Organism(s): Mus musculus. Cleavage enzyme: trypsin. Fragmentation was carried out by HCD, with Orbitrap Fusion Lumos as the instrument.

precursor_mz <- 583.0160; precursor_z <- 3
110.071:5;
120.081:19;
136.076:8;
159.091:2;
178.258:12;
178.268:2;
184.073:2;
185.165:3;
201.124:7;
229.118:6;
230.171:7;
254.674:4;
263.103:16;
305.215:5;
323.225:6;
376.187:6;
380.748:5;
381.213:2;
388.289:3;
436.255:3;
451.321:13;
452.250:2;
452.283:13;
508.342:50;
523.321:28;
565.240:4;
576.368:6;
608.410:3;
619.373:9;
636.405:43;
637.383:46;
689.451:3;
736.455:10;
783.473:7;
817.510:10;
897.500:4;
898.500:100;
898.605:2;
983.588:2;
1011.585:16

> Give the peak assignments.
- 451.321: y1 +K(tmtpro)
- 508.342: y2 +G
- 254.674: y2^2
- 637.383: y3 +E
- 736.455: y4 +V
- 452.283: b1 +(tmtpro)-F
- 523.321: b2 +A
- 636.405: b3 +L
- 783.473: b4 +F
- 898.500: b5 +D
- 1011.585: b6 +L
- 619.373: y3-18
- 608.410: a3
- 983.588: a6
- 201.124: internal-DL-28
- 229.118: internal-DL
- 263.103: internal-FD
- 376.187: internal-LFD
- 120.081: immonium F
- 305.215: whole tag

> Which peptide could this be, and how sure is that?
(tmtpro)-FALFDLVEGK(tmtpro)
Estimated probability: 0.99
Alternatives: -

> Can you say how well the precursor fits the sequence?
The error is +2.8 ppm, given a calculated m/z of 583.0144.